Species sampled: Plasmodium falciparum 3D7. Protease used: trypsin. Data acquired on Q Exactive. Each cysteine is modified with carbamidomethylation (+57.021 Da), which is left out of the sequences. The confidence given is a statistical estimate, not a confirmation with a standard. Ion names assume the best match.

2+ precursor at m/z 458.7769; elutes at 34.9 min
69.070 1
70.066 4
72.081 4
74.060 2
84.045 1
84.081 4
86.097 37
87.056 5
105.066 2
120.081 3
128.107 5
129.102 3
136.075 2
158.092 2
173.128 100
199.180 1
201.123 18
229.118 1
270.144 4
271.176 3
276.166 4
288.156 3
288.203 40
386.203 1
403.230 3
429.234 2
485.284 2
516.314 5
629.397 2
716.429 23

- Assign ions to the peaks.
  288.203 → y2 +IR
403.230 → y3 +D
516.314 → y4 +L
629.397 → y5 +I
716.429 → y6 +S
201.123 → b2 +SI
288.156 → b3 +S
158.092 → y1-NH3
271.176 → y2-NH3
386.203 → y3-NH3
270.144 → b3-H2O
173.128 → a2
229.118 → int LD
429.234 → int SILD
86.097 → immonium L/I

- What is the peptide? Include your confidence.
  SISILDIR [0.98]

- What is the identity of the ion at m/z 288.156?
  Peak m/z 288.156 -> b3: the first 3 residues (SIS), charge 1+.

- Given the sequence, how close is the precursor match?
  The mass error is +0.3 ppm, as the calculated m/z is 458.7767.